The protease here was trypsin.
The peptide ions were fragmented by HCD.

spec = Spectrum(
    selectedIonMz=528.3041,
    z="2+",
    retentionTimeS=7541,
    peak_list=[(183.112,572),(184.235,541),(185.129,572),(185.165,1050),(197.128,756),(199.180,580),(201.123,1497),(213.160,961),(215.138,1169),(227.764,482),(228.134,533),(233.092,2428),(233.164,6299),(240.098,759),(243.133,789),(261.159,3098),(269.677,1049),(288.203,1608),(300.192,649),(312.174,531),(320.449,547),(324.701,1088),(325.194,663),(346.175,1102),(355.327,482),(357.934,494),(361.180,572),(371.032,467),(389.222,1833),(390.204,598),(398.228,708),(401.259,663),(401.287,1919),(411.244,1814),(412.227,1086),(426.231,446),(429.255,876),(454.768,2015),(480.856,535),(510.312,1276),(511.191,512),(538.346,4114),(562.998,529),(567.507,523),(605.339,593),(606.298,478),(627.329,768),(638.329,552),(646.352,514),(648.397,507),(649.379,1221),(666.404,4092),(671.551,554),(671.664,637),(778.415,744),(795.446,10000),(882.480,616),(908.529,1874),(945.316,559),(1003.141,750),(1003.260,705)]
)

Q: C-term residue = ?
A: Arginine (R).

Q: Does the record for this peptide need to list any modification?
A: Nope.

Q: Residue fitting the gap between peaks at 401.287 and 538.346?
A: The gap amounts to 137.059; the matching residue is histidine (H) at residue mass 137.059.

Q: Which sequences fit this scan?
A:
* FLEQHILR, probability 99%

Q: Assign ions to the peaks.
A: 215.138 is LE-CO internal, 233.164 is a_2, 243.133 is LE internal, 261.159 is b_2, 269.677 is y_4^2, 288.203 is y_2, 325.194 is y_5-NH3^2, 389.222 is y_6-H2O^2, 390.204 is b_3, 398.228 is y_6^2, 401.287 is y_3, 454.768 is y_7^2, 538.346 is y_4, 649.379 is y_5-NH3, 666.404 is y_5, 778.415 is y_6-NH3, 795.446 is y_6, 908.529 is y_7